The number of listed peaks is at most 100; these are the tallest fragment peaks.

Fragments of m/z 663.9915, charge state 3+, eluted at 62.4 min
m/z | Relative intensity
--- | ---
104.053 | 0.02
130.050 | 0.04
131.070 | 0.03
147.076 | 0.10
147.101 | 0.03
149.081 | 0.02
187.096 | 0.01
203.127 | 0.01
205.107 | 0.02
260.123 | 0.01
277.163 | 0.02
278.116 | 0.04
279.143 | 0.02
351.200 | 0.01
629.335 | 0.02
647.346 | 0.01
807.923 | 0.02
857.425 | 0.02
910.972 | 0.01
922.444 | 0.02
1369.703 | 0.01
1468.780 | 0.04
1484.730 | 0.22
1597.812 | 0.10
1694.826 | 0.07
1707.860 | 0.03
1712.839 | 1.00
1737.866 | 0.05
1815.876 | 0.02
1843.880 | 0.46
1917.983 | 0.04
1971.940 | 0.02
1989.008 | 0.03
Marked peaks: 147.076 (y1) | 278.116 (y2) | 1369.703 (b11) | 1484.730 (b12) | 1597.812 (b13) | 1712.839 (b14) | 1843.880 (b15) | 922.444 (b15 2+) | 130.050 (y1-NH3) | 1694.826 (b14-H2O) | 1815.876 (a15) | 104.053 (imm M)
What it could be:
1. EDTIRRIEELNDLDMQ (0.90)
Elemental formula: C81H136N24O32S
Precursor mass error: +2.7 ppm
Share of listed intensity explained: 82%
Backbone bonds with an ion: 5 of 15
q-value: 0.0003
Source protein: Heparan-sulfate 6-O-sulfotransferase (HS6ST1, A0ABI0P2Y5)
Protein positions: 331-346
Species: Bos taurus
Neutral mass: 1988.953 Da

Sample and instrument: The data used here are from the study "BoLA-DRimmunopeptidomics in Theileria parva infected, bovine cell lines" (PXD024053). Species of origin: Bos taurus. The samples were not digested with a protease.